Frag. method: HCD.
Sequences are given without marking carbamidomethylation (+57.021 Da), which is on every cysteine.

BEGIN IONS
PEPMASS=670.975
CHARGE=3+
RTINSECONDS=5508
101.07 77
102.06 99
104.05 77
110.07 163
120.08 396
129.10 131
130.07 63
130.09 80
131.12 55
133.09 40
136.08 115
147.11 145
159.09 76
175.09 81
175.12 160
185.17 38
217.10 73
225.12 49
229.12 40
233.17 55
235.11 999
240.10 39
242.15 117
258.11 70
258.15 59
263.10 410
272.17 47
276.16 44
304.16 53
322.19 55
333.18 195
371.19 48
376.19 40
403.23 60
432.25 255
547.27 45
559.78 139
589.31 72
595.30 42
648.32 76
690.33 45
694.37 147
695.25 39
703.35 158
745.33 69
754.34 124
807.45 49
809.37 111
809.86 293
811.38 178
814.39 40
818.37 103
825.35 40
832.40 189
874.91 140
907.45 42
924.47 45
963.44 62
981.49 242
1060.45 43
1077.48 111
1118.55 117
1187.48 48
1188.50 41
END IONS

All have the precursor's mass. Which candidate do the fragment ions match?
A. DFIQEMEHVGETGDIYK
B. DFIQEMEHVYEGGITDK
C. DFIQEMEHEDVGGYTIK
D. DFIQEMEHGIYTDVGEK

D - DFIQEMEHGIYTDVGEK.

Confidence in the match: 0.99
Peaks accounted for:
101.07  imm. Q
102.06  imm. E
104.05  imm. M
110.07  imm. H
120.08  imm. F
129.10  y1-H2O
130.09  y1-NH3
136.08  imm. Y
147.11  y1
235.11  a2
240.10  int QE-H2O
242.15  int IQ
258.11  int QE
258.15  y2-H2O
263.10  b2
276.16  y2
333.18  y3
371.19  int IQE
376.19  b3
432.25  y4
547.27  y5
559.78  y10++
648.32  y6
745.33  y13-H2O++
754.34  y13++
809.37  y14-H2O++
809.86  y14-NH3++
811.38  y7
818.37  y14++
874.91  y15++
907.45  y8-NH3
924.47  y8
981.49  y9
1118.55  y10